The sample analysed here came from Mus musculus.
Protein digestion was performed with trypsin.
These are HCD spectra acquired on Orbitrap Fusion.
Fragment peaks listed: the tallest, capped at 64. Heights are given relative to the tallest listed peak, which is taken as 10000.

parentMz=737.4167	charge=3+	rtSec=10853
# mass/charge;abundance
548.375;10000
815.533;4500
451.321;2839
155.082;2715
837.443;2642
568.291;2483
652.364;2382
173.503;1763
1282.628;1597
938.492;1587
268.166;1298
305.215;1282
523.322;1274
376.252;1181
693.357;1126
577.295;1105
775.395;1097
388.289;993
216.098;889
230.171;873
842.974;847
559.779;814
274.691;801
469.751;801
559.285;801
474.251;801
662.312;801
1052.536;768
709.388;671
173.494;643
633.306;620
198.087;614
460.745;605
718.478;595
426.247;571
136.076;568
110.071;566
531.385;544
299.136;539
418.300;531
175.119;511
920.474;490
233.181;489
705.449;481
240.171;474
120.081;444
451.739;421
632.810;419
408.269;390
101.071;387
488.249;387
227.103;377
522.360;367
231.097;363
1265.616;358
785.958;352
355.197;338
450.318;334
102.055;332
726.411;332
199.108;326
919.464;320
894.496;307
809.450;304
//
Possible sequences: {"(tmtpro)-AFEGQTNTEIPGLPK(tmtpro)": "confident"}
Formula: C87[13C]14H162N20[15N]4O30 | Intensity explained: 61% | Bond coverage: 12 of 14 | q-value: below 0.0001 | Neutral mass: 2209.228 Da | Order taken from the database: T8-E9, G12-L13
Annotation: 451.32 = y1, 548.38 = y2, 274.69 = y2++, 718.48 = y4, 815.53 = y5, 408.27 = y5++, 376.25 = b1, 523.32 = b2, 652.36 = b3, 709.39 = b4, 837.44 = b5, 938.49 = b6, 1052.54 = b7, 1282.63 = b9, 920.47 = b6-H2O, 809.45 = a5, 155.08 = internal PG, 198.09 = internal TN-H2O, 216.10 = internal TN, 231.10 = internal TE, 268.17 = internal IPG, 101.07 = Imm-Q, 102.06 = Imm-E, 120.08 = Imm-F, 305.22 = tag ion